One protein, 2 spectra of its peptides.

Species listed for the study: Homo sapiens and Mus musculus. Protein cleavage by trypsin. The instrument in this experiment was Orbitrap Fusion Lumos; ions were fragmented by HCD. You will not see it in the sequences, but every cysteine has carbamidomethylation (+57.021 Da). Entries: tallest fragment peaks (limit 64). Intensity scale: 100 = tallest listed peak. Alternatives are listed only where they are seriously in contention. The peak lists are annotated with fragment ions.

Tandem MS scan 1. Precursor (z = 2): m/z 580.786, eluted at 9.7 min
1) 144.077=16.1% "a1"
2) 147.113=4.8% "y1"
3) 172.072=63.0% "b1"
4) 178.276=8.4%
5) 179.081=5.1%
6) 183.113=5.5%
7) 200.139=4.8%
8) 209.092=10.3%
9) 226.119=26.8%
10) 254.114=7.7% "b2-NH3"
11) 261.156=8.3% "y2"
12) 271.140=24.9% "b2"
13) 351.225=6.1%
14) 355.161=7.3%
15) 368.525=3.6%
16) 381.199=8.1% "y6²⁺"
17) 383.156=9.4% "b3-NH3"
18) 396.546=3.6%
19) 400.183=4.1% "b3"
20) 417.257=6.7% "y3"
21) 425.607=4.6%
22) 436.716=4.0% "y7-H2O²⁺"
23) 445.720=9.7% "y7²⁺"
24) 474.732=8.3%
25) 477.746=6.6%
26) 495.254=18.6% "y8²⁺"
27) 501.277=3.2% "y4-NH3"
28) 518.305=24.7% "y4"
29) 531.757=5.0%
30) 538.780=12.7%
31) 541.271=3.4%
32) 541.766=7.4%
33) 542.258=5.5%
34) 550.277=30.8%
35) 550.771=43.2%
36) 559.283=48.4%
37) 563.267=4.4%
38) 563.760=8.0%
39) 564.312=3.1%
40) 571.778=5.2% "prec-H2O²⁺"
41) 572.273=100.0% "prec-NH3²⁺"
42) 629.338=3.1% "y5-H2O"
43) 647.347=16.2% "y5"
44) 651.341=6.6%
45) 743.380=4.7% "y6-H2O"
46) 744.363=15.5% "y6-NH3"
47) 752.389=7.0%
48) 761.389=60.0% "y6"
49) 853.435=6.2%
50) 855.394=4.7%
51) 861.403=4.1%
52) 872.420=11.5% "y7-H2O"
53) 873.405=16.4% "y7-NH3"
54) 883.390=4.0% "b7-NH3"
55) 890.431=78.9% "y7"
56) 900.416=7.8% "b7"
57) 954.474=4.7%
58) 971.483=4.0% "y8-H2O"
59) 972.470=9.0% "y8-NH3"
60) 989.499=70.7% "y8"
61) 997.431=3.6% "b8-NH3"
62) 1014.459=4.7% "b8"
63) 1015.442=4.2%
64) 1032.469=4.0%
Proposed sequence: (+43.01)-QVENETRNK (0.85)

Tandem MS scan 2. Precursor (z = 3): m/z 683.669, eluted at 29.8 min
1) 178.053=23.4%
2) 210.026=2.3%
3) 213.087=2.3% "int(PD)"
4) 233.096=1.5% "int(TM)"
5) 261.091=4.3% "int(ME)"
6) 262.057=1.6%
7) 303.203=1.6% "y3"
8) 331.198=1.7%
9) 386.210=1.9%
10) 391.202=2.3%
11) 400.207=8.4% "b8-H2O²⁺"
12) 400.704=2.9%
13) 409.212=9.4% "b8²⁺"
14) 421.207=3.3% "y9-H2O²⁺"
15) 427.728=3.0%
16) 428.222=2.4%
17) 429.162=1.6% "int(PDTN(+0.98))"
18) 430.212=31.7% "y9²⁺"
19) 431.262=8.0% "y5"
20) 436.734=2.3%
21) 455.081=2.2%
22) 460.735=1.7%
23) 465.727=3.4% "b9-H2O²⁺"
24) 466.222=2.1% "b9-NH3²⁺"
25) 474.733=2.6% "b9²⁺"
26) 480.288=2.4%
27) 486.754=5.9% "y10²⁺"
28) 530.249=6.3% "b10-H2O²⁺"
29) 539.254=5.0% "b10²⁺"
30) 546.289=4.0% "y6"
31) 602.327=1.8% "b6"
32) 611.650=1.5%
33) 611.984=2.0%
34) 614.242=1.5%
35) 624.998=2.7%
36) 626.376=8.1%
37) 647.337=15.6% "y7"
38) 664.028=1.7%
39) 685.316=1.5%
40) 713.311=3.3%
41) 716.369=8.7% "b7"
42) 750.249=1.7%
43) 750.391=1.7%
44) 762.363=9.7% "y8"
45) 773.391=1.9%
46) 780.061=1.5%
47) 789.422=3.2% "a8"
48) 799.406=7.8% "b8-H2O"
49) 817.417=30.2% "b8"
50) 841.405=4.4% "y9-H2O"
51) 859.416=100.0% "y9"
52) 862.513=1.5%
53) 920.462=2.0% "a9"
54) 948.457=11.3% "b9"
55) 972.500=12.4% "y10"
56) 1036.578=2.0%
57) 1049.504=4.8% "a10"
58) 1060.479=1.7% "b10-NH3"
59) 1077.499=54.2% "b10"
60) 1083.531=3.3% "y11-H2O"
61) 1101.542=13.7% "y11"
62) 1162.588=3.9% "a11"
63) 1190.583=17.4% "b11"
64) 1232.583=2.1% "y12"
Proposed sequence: SVRASTNTMELPDTN(+0.98)GAGVK (0.99)

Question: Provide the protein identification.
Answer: Leucine zipper protein 1 (LUZP1, Q86V48, Homo sapiens).

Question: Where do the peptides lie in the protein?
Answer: QVENETRNK (266-274), SVRASTNTMELPDTNGAGVK (720-739).

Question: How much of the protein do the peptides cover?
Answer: They cover 29 of 1076 residues (3%).